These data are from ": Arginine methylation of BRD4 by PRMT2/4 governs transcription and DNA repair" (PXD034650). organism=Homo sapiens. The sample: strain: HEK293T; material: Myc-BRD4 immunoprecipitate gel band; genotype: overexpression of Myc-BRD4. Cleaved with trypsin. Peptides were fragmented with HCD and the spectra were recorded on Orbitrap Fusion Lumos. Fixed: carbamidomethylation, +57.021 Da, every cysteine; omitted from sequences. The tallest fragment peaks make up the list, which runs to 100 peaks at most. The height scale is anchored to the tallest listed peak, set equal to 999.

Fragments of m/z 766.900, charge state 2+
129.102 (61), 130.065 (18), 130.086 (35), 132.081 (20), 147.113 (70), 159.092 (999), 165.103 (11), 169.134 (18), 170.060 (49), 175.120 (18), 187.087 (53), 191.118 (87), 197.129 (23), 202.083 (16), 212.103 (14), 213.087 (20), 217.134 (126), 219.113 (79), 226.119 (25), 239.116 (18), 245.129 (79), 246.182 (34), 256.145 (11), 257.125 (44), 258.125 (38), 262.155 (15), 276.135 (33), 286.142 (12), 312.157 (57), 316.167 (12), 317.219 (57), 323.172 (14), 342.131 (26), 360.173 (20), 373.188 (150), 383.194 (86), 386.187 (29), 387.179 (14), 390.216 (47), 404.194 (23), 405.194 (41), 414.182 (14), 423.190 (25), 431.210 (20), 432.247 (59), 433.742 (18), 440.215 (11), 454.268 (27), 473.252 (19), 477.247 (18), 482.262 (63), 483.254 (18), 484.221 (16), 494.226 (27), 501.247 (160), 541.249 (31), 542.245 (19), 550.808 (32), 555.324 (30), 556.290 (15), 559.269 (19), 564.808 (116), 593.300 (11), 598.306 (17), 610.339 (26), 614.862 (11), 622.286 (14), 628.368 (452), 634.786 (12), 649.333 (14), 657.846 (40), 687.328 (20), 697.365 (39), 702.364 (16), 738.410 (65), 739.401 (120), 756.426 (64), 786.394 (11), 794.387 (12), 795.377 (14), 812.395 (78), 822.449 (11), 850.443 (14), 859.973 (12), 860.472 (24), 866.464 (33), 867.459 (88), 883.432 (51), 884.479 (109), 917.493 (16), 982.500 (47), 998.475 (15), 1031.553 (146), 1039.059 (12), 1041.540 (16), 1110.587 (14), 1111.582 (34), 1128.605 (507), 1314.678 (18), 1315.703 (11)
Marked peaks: 147.113 = y1, 246.182 = y2, 317.219 = y3, 432.247 = y4, 628.368 = y6, 756.426 = y7, 884.479 = y8, 1031.553 = y9, 1128.605 = y10, 564.808 = y10++, 1314.678 = y11, 657.846 = y11++, 219.113 = b2, 405.194 = b3, 129.102 = y1-H2O, 130.086 = y1-NH3, 738.410 = y7-H2O, 739.401 = y7-NH3, 867.459 = y8-NH3, 433.742 = y8-H2O++, 1110.587 = y10-H2O, 1111.582 = y10-NH3, 556.290 = y10-NH3++, 649.333 = y11-NH3++, 387.179 = b3-H2O, 191.118 = a2, 169.134 = int. PV-CO, 197.129 = int. PV, 217.134 = int. PF-CO, 226.119 = int. QP, 245.129 = int. PF, 257.125 = int. QQ, 258.125 = int. AW, 276.135 = int. FQ, 286.142 = int. VDA, 312.157 = int. PVD, 373.188 = int. PFQ, 383.194 = int. PVDA, 404.194 = int. FQQ, 431.210 = int. WPF, 440.215 = int. QPVD, 482.262 = int. PVDAV, 501.247 = int. PFQQ, 559.269 = int. WPFQ, 697.365 = int. PFQQPV, 159.092 = Imm-W
Match: FAWPFQQPVDAVK
Estimated confidence: 0.99
Other contenders: -
Elemental formula: C75H105N17O18
From protein: Bromodomain-containing protein 4 (BRD4, O60885)
Taxon: Homo sapiens
Observed mass: 1531.785 Da
Termini: one end was not made by the enzyme